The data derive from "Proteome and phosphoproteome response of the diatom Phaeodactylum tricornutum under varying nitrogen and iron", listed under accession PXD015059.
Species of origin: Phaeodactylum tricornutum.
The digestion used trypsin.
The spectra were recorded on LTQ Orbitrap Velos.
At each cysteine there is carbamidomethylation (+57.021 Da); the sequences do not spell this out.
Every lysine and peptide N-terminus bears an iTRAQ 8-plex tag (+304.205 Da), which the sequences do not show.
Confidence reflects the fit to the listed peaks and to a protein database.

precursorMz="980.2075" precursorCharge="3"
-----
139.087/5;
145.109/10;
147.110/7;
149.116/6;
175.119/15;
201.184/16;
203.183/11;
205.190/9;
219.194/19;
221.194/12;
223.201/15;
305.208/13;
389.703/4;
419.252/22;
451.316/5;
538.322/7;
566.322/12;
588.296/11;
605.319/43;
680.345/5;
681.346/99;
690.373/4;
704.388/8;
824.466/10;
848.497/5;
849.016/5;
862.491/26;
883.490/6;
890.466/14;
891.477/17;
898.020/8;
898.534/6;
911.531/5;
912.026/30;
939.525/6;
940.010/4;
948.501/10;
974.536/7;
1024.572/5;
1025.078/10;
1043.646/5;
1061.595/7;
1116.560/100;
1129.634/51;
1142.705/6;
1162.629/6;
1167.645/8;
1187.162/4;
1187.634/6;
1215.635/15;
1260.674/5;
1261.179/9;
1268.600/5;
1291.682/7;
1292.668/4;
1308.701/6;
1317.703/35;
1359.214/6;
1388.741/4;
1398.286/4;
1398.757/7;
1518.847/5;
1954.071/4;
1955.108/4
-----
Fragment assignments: y1 = 175.119 | y4 = 605.319 | y5 = 704.388 | y6 = 890.466 | y8 = 1116.560 | y9 = 1215.635 | y10²⁺ = 824.466 | y12²⁺ = 939.525 | y14²⁺ = 1024.572 | y16²⁺ = 1129.634 | y17²⁺ = 1187.162 | y18²⁺ = 1260.674 | b1 = 419.252 | b2 = 566.322 | b3 = 681.346 | b5 = 891.477 | b6 = 948.501 | b7 = 1061.595 | b8 = 1162.629 | b9 = 1291.682 | b10²⁺ = 862.491 | b11²⁺ = 912.026 | b13²⁺ = 1025.078 | b15²⁺ = 1167.645 | y4-NH3 = 588.296 | a2 = 538.322 | precursor-NH3³⁺ = 974.536 | y18²⁺+i = 1261.179
Top candidate: NFDPLGLTEKVPEWVPWFR
P(correct): 99%
Modified residues: only the fixed ones
Formula: C127[13C]14H208N32[15N]2O34
Error: +0.1 ppm
Protein match: Protein fucoxanthin chlorophyll a/c protein (Lhcr13, B7G502)
Measured neutral mass: 2937.601 Da
Stretches of unproven order: P4-L5, P12-E13, P16-F18